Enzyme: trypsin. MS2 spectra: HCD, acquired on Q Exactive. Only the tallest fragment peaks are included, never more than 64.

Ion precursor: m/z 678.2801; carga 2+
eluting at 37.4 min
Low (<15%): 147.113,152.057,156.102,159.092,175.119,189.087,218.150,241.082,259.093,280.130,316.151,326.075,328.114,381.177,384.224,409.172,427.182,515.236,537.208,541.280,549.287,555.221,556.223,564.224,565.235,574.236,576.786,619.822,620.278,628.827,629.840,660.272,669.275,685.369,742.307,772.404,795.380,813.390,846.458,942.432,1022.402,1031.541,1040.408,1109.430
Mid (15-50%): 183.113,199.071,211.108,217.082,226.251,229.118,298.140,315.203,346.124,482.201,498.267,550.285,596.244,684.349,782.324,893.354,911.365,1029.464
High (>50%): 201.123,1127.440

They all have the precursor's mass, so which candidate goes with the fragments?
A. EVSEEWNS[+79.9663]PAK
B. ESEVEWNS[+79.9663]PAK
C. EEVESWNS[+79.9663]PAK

Choice A (EVSEEWNS[+79.9663]PAK).

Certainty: 99%
Fragment matches: 147.113 y1, 159.092 imm(W), 189.087 int(SE-CO), 199.071 int(SE-H2O), 201.123 a2, 211.108 b2-H2O, 217.082 int(SE), 218.150 y2, 229.118 b2, 241.082 int(EE-H2O), 259.093 int(EE), 298.140 b3-H2O, 315.203 y3, 316.151 b3, 328.114 int(SEE-H2O), 346.124 int(SEE), 384.224 y4-H3PO4, 427.182 b4-H2O, 482.201 y4, 498.267 y5-H3PO4, 515.236 y9-H3PO4++, 555.221 y9-H2O++, 556.223 b5-H2O, 564.224 y9++, 574.236 b5, 596.244 y5, 669.275 parent-H2O++, 684.349 y6-H3PO4, 742.307 b6-H2O, 782.324 y6, 813.390 y7-H3PO4, 893.354 y7-H2O, 911.365 y7, 942.432 y8-H3PO4, 1022.402 y8-H2O, 1029.464 y9-H3PO4, 1040.408 y8, 1109.430 y9-H2O, 1127.440 y9